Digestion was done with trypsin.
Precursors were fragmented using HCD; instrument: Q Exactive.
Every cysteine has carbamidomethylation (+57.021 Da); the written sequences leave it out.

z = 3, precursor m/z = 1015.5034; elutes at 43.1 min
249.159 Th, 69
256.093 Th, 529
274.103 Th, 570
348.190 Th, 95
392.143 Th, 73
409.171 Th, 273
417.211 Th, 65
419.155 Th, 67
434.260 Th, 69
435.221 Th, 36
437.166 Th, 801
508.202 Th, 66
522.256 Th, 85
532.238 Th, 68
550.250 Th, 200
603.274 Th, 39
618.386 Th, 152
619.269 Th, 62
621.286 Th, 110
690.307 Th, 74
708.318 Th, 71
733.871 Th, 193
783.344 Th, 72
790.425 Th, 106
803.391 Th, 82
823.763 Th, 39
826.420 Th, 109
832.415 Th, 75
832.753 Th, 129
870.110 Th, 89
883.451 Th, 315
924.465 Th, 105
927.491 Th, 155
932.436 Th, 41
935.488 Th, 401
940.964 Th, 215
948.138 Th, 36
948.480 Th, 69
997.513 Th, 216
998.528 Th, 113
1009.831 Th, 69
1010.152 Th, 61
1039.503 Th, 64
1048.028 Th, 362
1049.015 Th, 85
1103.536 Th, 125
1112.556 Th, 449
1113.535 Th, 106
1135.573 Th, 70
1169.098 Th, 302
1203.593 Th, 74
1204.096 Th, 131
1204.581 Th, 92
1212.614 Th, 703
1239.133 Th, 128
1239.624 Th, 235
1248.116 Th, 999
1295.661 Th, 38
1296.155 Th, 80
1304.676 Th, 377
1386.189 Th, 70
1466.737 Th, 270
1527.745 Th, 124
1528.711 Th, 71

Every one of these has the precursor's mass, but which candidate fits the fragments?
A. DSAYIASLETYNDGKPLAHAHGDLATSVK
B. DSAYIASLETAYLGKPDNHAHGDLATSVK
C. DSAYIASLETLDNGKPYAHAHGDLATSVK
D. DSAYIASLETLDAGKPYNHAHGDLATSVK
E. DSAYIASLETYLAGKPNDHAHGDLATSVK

C, sequence DSAYIASLETLDNGKPYAHAHGDLATSVK.

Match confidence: 0.99
Assigned peaks: 434.26 is y4, 618.39 is y6, 790.43 is y8, 927.49 is y9, 998.53 is y10, 1135.57 is y11, 1466.74 is y14, 733.87 is y14++, 826.42 is y16++, 883.45 is y17++, 940.96 is y18++, 997.51 is y19++, 1048.03 is y20++, 1112.56 is y21++, 1169.10 is y22++, 1212.61 is y23++, 1248.12 is y24++, 1304.68 is y25++, 1386.19 is y26++, 924.47 is y26+++, 274.10 is b3, 437.17 is b4, 550.25 is b5, 621.29 is b6, 708.32 is b7, 1039.50 is y20-NH3++, 1103.54 is y21-H2O++, 1203.59 is y23-H2O++, 1204.10 is y23-NH3++, 1239.13 is y24-H2O++, 1239.62 is y24-NH3++, 1295.66 is y25-H2O++, 1296.16 is y25-NH3++, 256.09 is b3-H2O, 419.16 is b4-H2O, 532.24 is b5-H2O, 603.27 is b6-H2O, 690.31 is b7-H2O, 803.39 is b8-H2O, 932.44 is b9-H2O, 409.17 is a4, 522.26 is a5, 1009.83 is p-NH3+++, 348.19 is int. AYI, 435.22 is int. SAYI